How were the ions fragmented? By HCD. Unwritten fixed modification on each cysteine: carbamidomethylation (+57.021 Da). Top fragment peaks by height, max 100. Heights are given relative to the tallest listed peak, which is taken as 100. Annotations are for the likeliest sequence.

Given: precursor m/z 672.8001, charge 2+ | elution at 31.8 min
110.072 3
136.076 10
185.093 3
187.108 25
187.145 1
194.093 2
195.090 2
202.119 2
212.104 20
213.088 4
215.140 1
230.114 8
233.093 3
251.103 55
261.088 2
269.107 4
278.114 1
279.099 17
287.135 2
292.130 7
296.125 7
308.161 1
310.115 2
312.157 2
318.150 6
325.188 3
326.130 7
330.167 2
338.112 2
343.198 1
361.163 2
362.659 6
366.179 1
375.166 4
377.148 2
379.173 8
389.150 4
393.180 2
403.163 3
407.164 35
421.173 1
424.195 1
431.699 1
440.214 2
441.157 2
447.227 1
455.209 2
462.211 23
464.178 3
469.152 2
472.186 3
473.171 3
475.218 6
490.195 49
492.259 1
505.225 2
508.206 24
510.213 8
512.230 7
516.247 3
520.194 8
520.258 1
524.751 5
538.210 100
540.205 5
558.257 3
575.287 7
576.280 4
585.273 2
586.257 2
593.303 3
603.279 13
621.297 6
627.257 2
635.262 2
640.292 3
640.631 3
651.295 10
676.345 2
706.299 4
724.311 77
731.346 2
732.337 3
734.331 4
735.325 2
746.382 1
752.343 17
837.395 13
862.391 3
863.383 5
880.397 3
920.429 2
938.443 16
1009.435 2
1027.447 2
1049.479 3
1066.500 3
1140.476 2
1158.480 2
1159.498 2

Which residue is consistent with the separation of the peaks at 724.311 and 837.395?
The two peaks differ by 113.084; this matches leucine or isoleucine (L/I), residue mass 113.084.

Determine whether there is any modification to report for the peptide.
Modifications to report: none.

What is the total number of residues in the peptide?
Number of residues: 12.

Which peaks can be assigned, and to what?
187.108 y2+ +PA, 318.150 y3+ +M, 455.209 y4+ +H, 512.230 y5+ +G, 627.257 y6+ +D, 724.311 y7+ +P, 362.659 y7++, 837.395 y8+ +L, 938.443 y9+ +T, 1066.500 y10+ +Q, 279.099 b2+ +DY, 508.206 b4+ +QT, 1027.447 b9+, 706.299 y7-H2O+, 920.429 y9-H2O+, 1049.479 y10-NH3+, 524.751 y10-H2O++, 261.088 b2-H2O+, 389.150 b3-H2O+, 490.195 b4-H2O+, 603.279 b5-H2O+, 1009.435 b9-H2O+, 505.225 b9-H2O++, 1140.476 b10-H2O+, 251.103 a2+, 185.093 PD-CO internal, 187.145 TL-CO internal, 195.090 GH internal, 202.119 QT-CO internal, 212.104 QT-H2O internal, 213.088 PD internal, 215.140 TL internal, 230.114 QT internal, 269.107 HM internal, 292.130 YQ internal, 310.115 DGH internal, 325.188 QTL-H2O internal, 326.130 GHM internal, 343.198 QTL internal, 375.166 YQT-H2O internal, 393.180 YQT internal, 441.157 DGHM internal, 538.210 PDGHM internal, 635.262 PDGHMP internal, 110.072 imm(H), 136.076 imm(Y)

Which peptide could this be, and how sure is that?
DYQTLPDGHMPA
Confidence: near certain

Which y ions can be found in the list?
y2, y3, y4, y5, y6, y7, y8, y9 and y10.

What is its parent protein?
Actin-binding LIM protein 1 (ABLIM1, O14639), residues 687 to 698.

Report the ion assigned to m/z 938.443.
The peak at m/z 938.443 is assigned to y9+, which represents the last 9 residues (TLPDGHMPA), charge 1+.